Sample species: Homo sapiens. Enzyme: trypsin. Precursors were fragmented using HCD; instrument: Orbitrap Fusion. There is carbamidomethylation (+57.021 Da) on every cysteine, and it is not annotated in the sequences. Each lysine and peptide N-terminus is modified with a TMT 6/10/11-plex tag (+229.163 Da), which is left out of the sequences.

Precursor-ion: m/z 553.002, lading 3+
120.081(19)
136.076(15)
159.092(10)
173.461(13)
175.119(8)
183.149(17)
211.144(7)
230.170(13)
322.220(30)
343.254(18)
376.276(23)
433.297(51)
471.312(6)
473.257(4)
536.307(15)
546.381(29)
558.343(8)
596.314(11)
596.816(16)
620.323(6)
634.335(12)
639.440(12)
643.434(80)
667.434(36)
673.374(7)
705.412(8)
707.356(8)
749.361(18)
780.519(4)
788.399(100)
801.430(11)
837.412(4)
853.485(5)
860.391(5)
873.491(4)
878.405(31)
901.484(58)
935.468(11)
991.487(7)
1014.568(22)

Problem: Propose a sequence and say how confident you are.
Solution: LQSDDILPLGK - very strong, 99%

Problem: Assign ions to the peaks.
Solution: int LP-CO at 183.149 | int LP at 211.144 | intact tag at 230.170 | y4++ at 322.220 | b1 at 343.254 | y1 at 376.276 | y2 at 433.297 | b2 at 471.312 | y3 at 546.381 | b3 at 558.343 | y4 at 643.434 | b4 at 673.374 | b5 at 788.399 | a6 at 873.491 | b6 at 901.484 | b7 at 1014.568
Likely interfering peptide: IPGGIIEDSCVLR (3+), giving y1 at 175.119 | y5 at 634.335 | b5 at 667.434 | y6 at 749.361 | b6 at 780.519 | y7 at 878.405 | y8 at 991.487